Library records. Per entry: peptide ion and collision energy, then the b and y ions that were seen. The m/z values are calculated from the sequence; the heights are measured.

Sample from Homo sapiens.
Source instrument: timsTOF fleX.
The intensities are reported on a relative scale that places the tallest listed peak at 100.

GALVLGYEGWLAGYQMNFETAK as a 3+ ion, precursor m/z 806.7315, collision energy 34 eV
319.198 62 y3
341.218 24 b4
448.240 29 y4
454.302 39 b5
484.729 71 y8 2+
511.324 46 b6
566.261 58 y9 2+
594.771 59 y10 2+
595.309 58 y5
630.290 100 y11 2+
674.387 75 b7
686.832 45 y12 2+
709.352 73 y6
803.430 41 b8
808.382 65 y14 2+
840.392 75 y7
860.451 36 b9
872.904 44 y15 2+
954.435 37 y16 2+
968.451 41 y8
982.946 62 y17 2+
1039.488 51 y18 2+
1046.531 43 b10
1089.022 67 y19 2+
1131.514 18 y9
1159.615 18 b11
1188.535 44 y10
1230.652 20 b12
1259.573 29 y11
1287.673 35 b13
1372.657 19 y12
1558.736 16 y13

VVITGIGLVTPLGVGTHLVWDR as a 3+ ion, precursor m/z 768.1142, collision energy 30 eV
312.228 63 b3
413.276 50 b4
470.297 64 b5
476.225 42 y3
492.257 45 y8 2+
541.791 45 y9 2+
575.294 42 y4
583.381 19 b6
640.403 29 b7
675.370 100 y12 2+
688.378 14 y5
725.894 50 y13 2+
753.487 35 b8
775.428 54 y14 2+
831.970 39 y15 2+
852.555 27 b9
860.481 61 y16 2+
917.023 35 y17 2+
945.533 50 y18 2+
953.603 42 b10
983.506 8 y8
996.057 50 y19 2+
1052.599 98 y20 2+
1064.612 38 b21 2+
1082.574 10 y9
1139.596 19 y10

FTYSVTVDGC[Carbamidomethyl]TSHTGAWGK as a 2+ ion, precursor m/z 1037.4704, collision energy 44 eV
499.219 83 b4
619.320 40 y6
699.335 100 b6
756.379 18 y7
913.430 40 b8
944.458 22 y9
1161.511 50 y11
1276.537 48 y12
1476.654 58 y14

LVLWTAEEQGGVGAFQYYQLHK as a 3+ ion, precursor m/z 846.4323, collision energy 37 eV
326.244 20 b3
426.224 69 y6 2+
512.323 62 b4
525.314 21 y4
688.378 32 y5
734.373 96 y13 2+
851.441 23 y6
862.923 67 y15 2+
927.444 68 y16 2+
962.963 83 y17 2+
1013.487 67 y18 2+
1070.552 34 b9
1106.526 100 y19 2+
1126.568 26 y8
1163.069 56 y20 2+
1197.605 54 y9
1254.627 46 y10
1353.695 9 y11

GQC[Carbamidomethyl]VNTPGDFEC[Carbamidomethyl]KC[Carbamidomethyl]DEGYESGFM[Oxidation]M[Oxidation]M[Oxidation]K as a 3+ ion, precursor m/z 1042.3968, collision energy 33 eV
445.186 74 b4
504.695 100 y8 2+
559.229 93 b5
588.219 87 y4
827.326 13 b14 2+
1008.383 66 y8
1233.457 15 y20 2+

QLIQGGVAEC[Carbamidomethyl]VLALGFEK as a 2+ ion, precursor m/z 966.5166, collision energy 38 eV
355.234 55 b3
423.224 43 y3
480.245 27 y4
593.329 39 y5
597.336 43 b6
664.366 49 y6
696.404 62 b7
767.441 42 b8
777.451 54 y7
896.484 52 b9
1036.550 19 y9
1155.583 63 b11
1165.592 100 y10
1236.629 58 y11
1335.698 11 y12
1339.704 25 b13
1392.719 22 y13
1449.741 21 y14

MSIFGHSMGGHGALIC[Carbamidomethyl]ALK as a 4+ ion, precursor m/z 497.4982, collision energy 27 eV
491.265 59 y4
604.349 63 y5
614.320 59 y12 2+
657.836 100 y13 2+
717.433 51 y6
726.366 72 y14 2+
754.877 57 y15 2+
788.470 67 y7
828.411 94 y16 2+
845.491 88 y8
1005.428 48 b10
1096.593 83 y11

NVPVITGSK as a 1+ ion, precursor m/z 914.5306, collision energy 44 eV
392.214 71 y4
505.298 100 y5
523.324 13 b5
624.372 46 b6
701.419 73 y7
768.425 11 b8